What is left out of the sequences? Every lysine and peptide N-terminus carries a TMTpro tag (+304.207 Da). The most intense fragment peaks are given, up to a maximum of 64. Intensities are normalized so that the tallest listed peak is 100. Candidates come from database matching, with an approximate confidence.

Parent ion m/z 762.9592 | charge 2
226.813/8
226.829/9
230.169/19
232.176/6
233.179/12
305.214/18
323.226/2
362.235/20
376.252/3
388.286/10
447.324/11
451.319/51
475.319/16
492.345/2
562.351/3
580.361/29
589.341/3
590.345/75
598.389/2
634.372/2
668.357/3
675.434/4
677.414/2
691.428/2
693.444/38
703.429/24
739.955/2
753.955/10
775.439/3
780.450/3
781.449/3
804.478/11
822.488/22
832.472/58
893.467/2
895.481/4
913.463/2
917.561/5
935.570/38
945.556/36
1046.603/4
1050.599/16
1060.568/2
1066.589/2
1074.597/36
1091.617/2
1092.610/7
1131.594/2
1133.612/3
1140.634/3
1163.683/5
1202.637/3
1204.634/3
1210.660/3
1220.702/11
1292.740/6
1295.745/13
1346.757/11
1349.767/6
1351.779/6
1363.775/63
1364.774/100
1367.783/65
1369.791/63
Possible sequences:
* GIDLELEK, high
Mods: only the fixed ones
Formula: C56[13C]14H119N11[15N]4O21
Explained intensity: 53%
Source protein: ABC transporter, ATP-binding protein (lolD2, Q6MIJ0)
Location: 26-33
Organism: Bdellovibrio bacteriovorus
Neutral mass: 1523.904 Da
Order not shown by the fragments: none
Ion assignments:
305.21  whole tag
362.24  b1+
447.32  a2+
451.32  y1+
475.32  b2+
562.35  a3+
580.36  y2+
590.35  b3+
675.43  y3-H2O+
693.44  y3+
703.43  b4+
753.96  p-H2O++
804.48  y4-H2O+
822.49  y4+
832.47  b5+
917.56  y5-H2O+
935.57  y5+
945.56  b6+
1046.60  a7+
1050.60  y6+
1074.60  b7+
1163.68  y7+

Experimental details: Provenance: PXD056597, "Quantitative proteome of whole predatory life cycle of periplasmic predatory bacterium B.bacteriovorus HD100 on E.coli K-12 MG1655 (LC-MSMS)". The sample under study is from Bdellovibrio bacteriovorus HD100. Protease: trypsin. The spectra were recorded on Orbitrap Fusion Lumos.